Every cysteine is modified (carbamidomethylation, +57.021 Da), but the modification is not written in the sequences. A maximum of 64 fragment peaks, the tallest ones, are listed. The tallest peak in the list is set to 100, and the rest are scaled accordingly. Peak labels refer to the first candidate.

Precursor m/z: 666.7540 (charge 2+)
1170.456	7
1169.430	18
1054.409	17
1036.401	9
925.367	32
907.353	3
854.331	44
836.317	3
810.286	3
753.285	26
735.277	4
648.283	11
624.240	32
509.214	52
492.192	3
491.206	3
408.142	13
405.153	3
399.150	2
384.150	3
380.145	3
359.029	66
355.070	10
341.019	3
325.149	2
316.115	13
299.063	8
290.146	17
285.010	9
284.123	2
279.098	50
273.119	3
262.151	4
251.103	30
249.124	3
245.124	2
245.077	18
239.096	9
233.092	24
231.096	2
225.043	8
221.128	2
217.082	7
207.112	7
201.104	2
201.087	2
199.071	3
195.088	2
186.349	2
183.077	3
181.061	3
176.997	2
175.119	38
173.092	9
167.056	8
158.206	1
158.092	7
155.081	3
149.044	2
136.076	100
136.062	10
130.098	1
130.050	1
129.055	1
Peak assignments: {"175.119": "y1 +R", "262.151": "y2 +S", "509.214": "y4 +SC", "624.240": "y5 +D", "753.285": "y6 +E", "854.331": "y7 +T", "925.367": "y8 +A", "1054.409": "y9 +E", "1169.430": "y10 +D", "279.098": "b2 +YD", "408.142": "b3 +E", "158.092": "y1-17", "245.124": "y2-17", "405.153": "y3-17", "491.206": "y4-18", "492.192": "y4-17", "735.277": "y6-18", "836.317": "y7-18", "907.353": "y8-18", "1036.401": "y9-18", "251.103": "a2", "380.145": "a3", "155.081": "int(AT-18)", "173.092": "int(AT)", "183.077": "int(EA-18)", "201.087": "int(EA)", "217.082": "int(DE-28)", "231.096": "int(TE)", "245.077": "int(DE)", "316.115": "int(DEA)", "136.076": "imm. Y"}
Best match: YDEATEDSCSR
ID confidence: 99%
Alternatives: none
Calculated monoisotopic mass: 1331.4936 Da | Precursor mass error: -0.1 ppm | Bond coverage: 9 of 10 | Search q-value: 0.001 | Neutral mass: 1331.493 Da | Specificity: one end was not made by the enzyme | Order not fixed by the main ion series: S8-C9

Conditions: The sample was prepared from Arabidopsis thaliana. In vitro kinase assay with GST-RCD1 and GST-PPKs; SDS-PAGE, in-gel trypsin digestion, TiO2 phosphopeptide enrichment. Sample details: material: recombinant GST-RCD1 protein; treatment: in vitro kinase assay with GST-PPK1; extract: TiO2 phosphopeptide enrichment. Proteins were digested with trypsin. Note that the data were acquired on Q Exactive HF with HCD fragmentation.